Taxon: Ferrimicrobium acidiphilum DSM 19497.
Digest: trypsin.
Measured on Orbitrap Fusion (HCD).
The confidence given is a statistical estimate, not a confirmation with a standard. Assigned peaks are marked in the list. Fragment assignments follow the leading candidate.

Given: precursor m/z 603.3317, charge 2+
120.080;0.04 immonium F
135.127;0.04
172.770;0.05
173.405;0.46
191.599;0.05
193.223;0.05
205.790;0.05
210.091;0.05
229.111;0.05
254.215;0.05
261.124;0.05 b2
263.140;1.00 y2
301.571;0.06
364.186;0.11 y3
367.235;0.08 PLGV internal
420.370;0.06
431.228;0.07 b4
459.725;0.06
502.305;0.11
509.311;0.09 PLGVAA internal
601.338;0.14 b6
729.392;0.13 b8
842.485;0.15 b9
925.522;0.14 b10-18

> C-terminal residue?
Phenylalanine [F].

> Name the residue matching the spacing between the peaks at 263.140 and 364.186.
The gap is 101.046, which matches threonine (T), residue mass 101.048.

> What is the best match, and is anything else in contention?
YPLGVAAGITPF (secure, 99%)

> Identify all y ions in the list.
y2 and y3.